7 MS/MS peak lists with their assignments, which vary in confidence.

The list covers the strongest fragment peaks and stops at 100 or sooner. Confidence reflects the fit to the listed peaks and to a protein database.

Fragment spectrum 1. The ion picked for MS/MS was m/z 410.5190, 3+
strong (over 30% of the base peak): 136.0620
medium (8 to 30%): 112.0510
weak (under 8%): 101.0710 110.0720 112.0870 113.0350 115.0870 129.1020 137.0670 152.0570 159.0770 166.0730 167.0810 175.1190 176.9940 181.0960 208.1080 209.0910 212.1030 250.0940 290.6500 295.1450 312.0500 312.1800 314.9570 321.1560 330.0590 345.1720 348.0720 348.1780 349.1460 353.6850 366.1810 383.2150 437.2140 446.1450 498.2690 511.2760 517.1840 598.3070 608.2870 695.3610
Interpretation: QPS[Phospho]AAPSQAHR
Chance of being right: 99%
Next best: nothing close
Mods: phosphorylation on S3; Measured neutral mass: 1228.535 Da
Marked peaks: 175.1190 (y1), 312.1800 (y2), 383.2150 (y3), 511.2760 (y4), 598.3070 (y5), 695.3610 (y6), 348.1780 (y6++), 290.6500 (y5-H2O++), 208.1080 (b2-H2O), 209.0910 (b2-NH3), 295.1450 (b3-H3PO4), 366.1810 (b4-H3PO4), 446.1450 (b4-H2O), 437.2140 (b5-H3PO4), 517.1840 (b5-H2O), 101.0710 (a1), 110.0720 (imm. H), 112.0870 (imm. R-NH3)

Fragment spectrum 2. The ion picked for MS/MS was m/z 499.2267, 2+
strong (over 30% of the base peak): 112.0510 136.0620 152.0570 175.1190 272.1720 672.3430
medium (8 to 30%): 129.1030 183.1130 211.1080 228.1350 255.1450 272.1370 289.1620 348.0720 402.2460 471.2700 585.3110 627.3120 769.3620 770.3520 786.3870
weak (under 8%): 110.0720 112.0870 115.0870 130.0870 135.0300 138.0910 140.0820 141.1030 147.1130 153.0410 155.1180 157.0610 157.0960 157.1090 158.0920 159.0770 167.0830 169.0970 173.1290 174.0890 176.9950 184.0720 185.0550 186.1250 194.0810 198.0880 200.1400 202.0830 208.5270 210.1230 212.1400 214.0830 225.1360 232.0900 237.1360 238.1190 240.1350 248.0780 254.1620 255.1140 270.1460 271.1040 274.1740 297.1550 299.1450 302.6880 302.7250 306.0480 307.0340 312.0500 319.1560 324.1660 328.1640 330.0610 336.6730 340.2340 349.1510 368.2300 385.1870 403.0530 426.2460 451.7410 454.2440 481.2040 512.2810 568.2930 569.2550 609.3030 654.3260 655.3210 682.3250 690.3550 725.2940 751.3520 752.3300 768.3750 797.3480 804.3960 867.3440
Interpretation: LNSNS[Phospho]INR
Chance of being right: 98%
Next best: nothing close
Mods: phosphorylation on S5; Measured neutral mass: 996.439 Da
Marked peaks: 175.1190 (y1), 289.1620 (y2), 402.2460 (y3), 228.1350 (b2), 157.1090 (y1-H2O), 158.0920 (y1-NH3), 272.1370 (y2-NH3), 471.2700 (y4-H3PO4), 585.3110 (y5-H3PO4), 672.3430 (y6-H3PO4), 336.6730 (y6-H3PO4++), 786.3870 (y7-H3PO4), 867.3440 (y7-NH3), 210.1230 (b2-H2O), 211.1080 (b2-NH3), 297.1550 (b3-H2O), 200.1400 (a2), 112.0870 (imm. R-NH3)

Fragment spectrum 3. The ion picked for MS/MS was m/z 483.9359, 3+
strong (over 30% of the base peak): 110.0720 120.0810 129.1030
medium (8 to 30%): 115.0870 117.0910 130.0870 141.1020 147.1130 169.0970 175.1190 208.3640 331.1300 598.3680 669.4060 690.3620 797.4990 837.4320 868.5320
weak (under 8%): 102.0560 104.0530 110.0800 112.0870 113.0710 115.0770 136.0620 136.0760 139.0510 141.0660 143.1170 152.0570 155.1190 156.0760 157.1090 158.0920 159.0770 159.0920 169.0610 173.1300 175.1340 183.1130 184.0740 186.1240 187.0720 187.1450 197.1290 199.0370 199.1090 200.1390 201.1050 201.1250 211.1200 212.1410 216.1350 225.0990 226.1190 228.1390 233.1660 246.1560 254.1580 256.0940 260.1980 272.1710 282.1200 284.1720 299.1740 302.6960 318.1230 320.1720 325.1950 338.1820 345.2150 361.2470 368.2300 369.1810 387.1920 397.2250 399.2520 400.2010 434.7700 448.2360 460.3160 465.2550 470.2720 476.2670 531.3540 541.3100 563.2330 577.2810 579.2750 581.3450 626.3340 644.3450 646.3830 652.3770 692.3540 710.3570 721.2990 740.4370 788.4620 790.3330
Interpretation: EGISKFAADAVTLK
Chance of being right: 99%
Next best: nothing close
Mods: none; Measured neutral mass: 1448.786 Da
Marked peaks: 147.1130 (y1), 260.1980 (y2), 361.2470 (y3), 460.3160 (y4), 531.3540 (y5), 646.3830 (y6), 788.4620 (y8), 187.0720 (b2), 387.1920 (b4), 129.1030 (y1-H2O), 130.0870 (y1-NH3), 652.3770 (y13-NH3++), 169.0610 (b2-H2O), 369.1810 (b4-H2O), 644.3450 (b6-H2O), 102.0560 (a1), 159.0770 (a2), 120.0810 (imm. F)

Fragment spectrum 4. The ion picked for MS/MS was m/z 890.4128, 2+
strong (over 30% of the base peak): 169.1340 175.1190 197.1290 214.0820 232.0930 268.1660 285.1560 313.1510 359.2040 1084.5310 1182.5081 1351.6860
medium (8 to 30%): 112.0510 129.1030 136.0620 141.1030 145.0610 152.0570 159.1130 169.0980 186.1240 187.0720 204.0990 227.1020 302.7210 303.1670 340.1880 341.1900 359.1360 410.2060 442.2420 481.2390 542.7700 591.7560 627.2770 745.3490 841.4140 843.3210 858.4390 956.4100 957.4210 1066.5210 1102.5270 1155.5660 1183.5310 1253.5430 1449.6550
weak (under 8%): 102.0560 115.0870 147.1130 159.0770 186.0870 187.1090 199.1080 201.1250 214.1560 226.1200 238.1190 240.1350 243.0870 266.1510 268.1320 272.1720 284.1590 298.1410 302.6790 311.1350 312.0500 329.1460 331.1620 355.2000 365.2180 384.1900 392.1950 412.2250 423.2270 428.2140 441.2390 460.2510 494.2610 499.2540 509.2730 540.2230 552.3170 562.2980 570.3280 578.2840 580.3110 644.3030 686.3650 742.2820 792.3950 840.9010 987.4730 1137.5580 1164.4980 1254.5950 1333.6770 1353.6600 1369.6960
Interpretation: SGSVPVAPELTSDT[Phospho]PSR
Chance of being right: 90%
Next best: SGSVPVAPELTS[Phospho]DTPSR (10%)
Positional isomers that this scan does not fully resolve.
Mods: phosphorylation on T14; Measured neutral mass: 1778.811 Da
Marked peaks under the best match: 175.1190 (y1), 359.2040 (y3), 540.2230 (y4), 742.2820 (y6), 843.3210 (y7), 956.4100 (y8), 1182.5081 (y10), 591.7560 (y10++), 1253.5430 (y11), 627.2770 (y11++), 1449.6550 (y13), 145.0610 (b2), 232.0930 (b3), 331.1620 (b4), 428.2140 (b5), 341.1900 (y3-H2O), 442.2420 (y4-H3PO4), 644.3030 (y6-H3PO4), 745.3490 (y7-H3PO4), 858.4390 (y8-H3PO4), 987.4730 (y9-H3PO4), 1084.5310 (y10-H3PO4), 1164.4980 (y10-H2O), 542.7700 (y10-H3PO4++), 1155.5660 (y11-H3PO4), 578.2840 (y11-H3PO4++), 1351.6860 (y13-H3PO4), 214.0820 (b3-H2O), 313.1510 (b4-H2O), 410.2060 (b5-H2O), 509.2730 (b6-H2O), 580.3110 (b7-H2O), 204.0990 (a3), 303.1670 (a4), 141.1030 (internal AP-CO), 159.1130 (internal SV-CO), 169.0980 (internal AP), 169.1340 (internal VP-CO), 187.1090 (internal SV), 197.1290 (internal VP), 199.1080 (internal PE-CO), 227.1020 (internal PE), 266.1510 (internal SVP-H2O), 268.1660 (internal PVA), 284.1590 (internal SVP), 298.1410 (internal APE), 340.1880 (internal PEL), 365.2180 (internal PVAP), 494.2610 (internal PVAPE), 102.0560 (imm. E)

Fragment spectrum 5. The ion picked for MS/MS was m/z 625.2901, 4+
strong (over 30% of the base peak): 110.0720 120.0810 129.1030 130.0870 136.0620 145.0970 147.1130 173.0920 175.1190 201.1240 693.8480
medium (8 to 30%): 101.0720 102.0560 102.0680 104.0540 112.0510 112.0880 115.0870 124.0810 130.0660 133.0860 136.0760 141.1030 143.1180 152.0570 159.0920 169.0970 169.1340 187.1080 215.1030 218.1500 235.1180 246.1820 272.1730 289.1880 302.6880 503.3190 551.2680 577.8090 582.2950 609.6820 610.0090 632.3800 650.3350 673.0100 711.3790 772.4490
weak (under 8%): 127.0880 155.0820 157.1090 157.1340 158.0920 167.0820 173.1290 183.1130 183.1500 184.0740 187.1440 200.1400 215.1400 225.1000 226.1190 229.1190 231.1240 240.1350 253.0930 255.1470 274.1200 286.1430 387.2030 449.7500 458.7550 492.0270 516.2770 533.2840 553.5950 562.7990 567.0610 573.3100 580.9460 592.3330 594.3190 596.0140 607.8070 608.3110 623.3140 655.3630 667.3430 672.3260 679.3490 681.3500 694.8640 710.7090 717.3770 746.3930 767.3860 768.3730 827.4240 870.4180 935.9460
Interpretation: TALPS[Phospho]RTHS[Phospho]RAEDFHSWLVK
Chance of being right: 45%
Next best: TALPSRT[Phospho]HS[Phospho]RAEDFHSWLVK (20%); TALPS[Phospho]RT[Phospho]HSRAEDFHSWLVK (20%)
Positional isomers that this scan does not fully resolve.
Measured neutral mass: 2497.131 Da
Marked peaks under the best match: 147.1130 (y1), 246.1820 (y2), 632.3800 (y5), 458.7550 (y7++), 516.2770 (y8++), 173.0920 (b2), 129.1030 (y1-H2O), 130.0870 (y1-NH3), 449.7500 (y7-H2O++), 607.8070 (y10-NH3++), 155.0820 (b2-H2O), 145.0970 (a2), 387.2030 (internal SWL), 102.0560 (imm. E), 110.0720 (imm. H), 112.0880 (imm. R-NH3), 120.0810 (imm. F), 159.0920 (imm. W), 608.3110 (y10-NH3++ isotope)

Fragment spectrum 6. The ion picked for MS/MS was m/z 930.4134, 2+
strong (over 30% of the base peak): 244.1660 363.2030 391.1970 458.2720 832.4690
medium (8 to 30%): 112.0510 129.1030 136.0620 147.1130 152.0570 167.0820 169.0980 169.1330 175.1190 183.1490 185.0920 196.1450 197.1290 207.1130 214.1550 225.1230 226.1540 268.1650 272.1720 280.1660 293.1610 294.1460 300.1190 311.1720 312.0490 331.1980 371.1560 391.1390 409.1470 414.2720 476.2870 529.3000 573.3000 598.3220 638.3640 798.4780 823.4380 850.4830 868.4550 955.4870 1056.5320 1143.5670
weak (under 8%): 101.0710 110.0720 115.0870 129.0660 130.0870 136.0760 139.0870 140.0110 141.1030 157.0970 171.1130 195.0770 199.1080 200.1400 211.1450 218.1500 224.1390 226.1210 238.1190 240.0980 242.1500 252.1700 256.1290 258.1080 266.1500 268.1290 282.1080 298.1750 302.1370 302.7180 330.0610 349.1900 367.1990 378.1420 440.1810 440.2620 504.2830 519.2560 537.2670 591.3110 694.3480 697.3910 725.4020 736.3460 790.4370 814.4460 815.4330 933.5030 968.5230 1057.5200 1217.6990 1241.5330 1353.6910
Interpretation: QIS[Phospho]PLSTSGNVS[Phospho]PTSPK
Chance of being right: 99%
Next best: nothing close
Mods: phosphorylation on S3 and phosphorylation on S12; Measured neutral mass: 1858.812 Da
Marked peaks: 147.1130 (y1), 244.1660 (y2), 331.1980 (y3), 529.3000 (y5), 1241.5330 (y12), 242.1500 (b2), 409.1470 (b3), 129.1030 (y1-H2O), 130.0870 (y1-NH3), 226.1540 (y2-H2O), 598.3220 (y6-H3PO4), 697.3910 (y7-H3PO4), 868.4550 (y9-H3PO4), 955.4870 (y10-H3PO4), 1056.5320 (y11-H3PO4), 1143.5670 (y12-H3PO4), 1353.6910 (y14-H3PO4), 224.1390 (b2-H2O), 225.1230 (b2-NH3), 311.1720 (b3-H3PO4), 391.1390 (b3-H2O), 101.0710 (a1), 214.1550 (a2), 280.1660 (internal PLS-H2O), 298.1750 (internal PLS), 378.1420 (internal IS[Phospho]P)

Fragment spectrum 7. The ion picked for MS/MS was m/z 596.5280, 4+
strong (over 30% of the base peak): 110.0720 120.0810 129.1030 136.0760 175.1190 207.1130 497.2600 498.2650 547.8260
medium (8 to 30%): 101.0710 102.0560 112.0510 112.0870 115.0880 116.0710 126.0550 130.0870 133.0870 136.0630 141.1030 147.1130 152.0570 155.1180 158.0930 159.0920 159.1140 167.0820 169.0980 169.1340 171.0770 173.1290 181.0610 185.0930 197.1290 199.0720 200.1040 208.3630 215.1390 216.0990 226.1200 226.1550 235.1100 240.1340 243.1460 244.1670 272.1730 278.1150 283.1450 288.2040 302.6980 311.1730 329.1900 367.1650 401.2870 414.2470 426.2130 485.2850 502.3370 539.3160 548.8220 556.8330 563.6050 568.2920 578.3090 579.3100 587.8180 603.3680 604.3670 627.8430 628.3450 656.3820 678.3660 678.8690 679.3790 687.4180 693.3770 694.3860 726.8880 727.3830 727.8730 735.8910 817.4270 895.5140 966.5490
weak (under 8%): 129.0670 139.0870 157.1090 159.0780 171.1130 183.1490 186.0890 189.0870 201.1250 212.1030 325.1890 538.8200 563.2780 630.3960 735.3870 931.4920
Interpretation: LGHGS[Phospho]SLRGS[Phospho]PSASNGAGQTLLR
Chance of being right: 30%
Next best: LGHGSS[Phospho]LRGS[Phospho]PSASNGAGQTLLR (15%); LGHGSSLRGS[Phospho]PS[Phospho]ASNGAGQTLLR (15%); LGHGSSLRGS[Phospho]PSAS[Phospho]NGAGQTLLR (10%)
Positional isomers that this scan does not fully resolve.
Measured neutral mass: 2382.083 Da
Marked peaks under the best match: 175.1190 (y1), 288.2040 (y2), 401.2870 (y3), 502.3370 (y4), 630.3960 (y5), 687.4180 (y6), 587.8180 (y12++), 171.1130 (b2), 157.1090 (y1-H2O), 158.0930 (y1-NH3), 101.0710 (imm. Q), 110.0720 (imm. H), 112.0870 (imm. R-NH3)

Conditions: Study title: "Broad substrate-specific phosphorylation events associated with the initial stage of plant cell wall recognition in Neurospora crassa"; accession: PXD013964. Organism(s): Neurospora crassa. Digestion enzyme: trypsin. Instrument = Q Exactive.